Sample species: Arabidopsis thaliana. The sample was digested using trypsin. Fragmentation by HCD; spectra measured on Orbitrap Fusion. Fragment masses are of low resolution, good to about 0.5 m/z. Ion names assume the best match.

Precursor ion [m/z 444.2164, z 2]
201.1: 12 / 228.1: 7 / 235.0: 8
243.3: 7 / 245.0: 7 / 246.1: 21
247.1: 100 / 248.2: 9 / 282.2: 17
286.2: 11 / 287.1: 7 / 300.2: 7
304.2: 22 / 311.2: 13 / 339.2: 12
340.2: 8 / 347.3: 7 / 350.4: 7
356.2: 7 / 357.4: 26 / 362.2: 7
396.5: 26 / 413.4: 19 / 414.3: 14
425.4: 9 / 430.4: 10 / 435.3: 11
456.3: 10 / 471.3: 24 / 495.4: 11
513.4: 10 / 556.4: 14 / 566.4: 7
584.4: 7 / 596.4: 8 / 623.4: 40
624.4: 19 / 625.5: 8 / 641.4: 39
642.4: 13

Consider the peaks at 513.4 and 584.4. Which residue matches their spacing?
Subtraction gives 71.0, which matches the residue mass of alanine (A) (71.0).

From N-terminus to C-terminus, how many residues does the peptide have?
It has 8 residues.

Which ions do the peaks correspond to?
247.1 [y2+ or b2+], 286.2 [y3-H2O+], 304.2 [y3+], 357.4 [y4-H2O+], 435.3 [parent-H2O++], 495.4 [b4-H2O+], 513.4 [b4+], 566.4 [b5-H2O+], 584.4 [b5+], 623.4 [b6-H2O+], 624.4 [b6-H2O+ 13C], 641.4 [y6+ or b6+]

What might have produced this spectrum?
{"VFEHAGDL": 0.95}

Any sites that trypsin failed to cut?
Zero missed sites.